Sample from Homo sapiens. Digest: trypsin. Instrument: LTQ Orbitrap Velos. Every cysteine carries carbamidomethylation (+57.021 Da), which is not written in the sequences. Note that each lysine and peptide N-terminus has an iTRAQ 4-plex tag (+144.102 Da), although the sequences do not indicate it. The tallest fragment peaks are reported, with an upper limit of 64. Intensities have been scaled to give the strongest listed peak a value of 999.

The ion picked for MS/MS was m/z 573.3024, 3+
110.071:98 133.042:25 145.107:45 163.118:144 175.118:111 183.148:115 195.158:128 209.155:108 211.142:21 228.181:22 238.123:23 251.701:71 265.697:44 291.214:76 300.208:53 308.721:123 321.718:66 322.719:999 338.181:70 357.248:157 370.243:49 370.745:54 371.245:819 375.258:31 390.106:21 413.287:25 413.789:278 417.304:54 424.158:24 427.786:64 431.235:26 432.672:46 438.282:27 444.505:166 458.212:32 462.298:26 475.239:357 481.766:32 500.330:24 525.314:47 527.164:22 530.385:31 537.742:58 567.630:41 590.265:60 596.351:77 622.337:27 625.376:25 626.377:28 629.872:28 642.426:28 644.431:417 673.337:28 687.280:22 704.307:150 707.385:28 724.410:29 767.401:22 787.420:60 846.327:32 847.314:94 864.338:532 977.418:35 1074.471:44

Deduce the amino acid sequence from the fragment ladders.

The precursor m/z of 573.3024 at charge 3+ translates to a neutral mass of 1716.885 Da.

y ladder (C-terminus first), start = water + proton (19.018):
y1 175.118: +156.100 = R
y2 338.181: +163.063 = Y
y3 475.239: +137.058 = H
y4 590.265: +115.026 = D
y5 704.307: +114.042 = N
y6 864.338: +160.031 = C(+57.02)
y7 977.418: +113.080 = L/I
y8 1074.471: +97.053 = P
From the final y ion to the whole peptide (MH+): 643.42 = an unassigned stretch

b ladder from the N-terminus, baseline proton = 1.007:
b1 417.304: +416.297 = K(+144.10) with the terminal +144.10
b2 530.385: +113.081 = L/I
b3 644.431: +114.046 = N

matched_peptide = KINPICNDHYR; calculated_mass = 1716.897 Da. The masses do not tell L from I, so that choice is not read from the ladders.

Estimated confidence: secure, 99%
Matched peaks: 110.071 -> H immonium, 133.042 -> C(cam) immonium, 145.107 -> tag ion, 175.118 -> y1, 183.148 -> internal PI-CO, 209.155 -> b1++, 211.142 -> internal PI, 238.123 -> y3++, 265.697 -> b2++, 322.719 -> b3++, 338.181 -> y2, 371.245 -> b4++, 390.106 -> internal CND, 417.304 -> b1, 424.158 -> y6-NH3++, 427.786 -> b5++, 432.672 -> y6++, 458.212 -> y3-NH3, 475.239 -> y3, 527.164 -> internal CNDH, 530.385 -> b2, 537.742 -> y8++, 567.630 -> precursor-NH3+++, 590.265 -> y4, 622.337 -> b8++, 644.431 -> b3, 687.280 -> y5-NH3, 704.307 -> y5, 846.327 -> y6-H2O, 847.314 -> y6-NH3, 864.338 -> y6, 977.418 -> y7, 1074.471 -> y8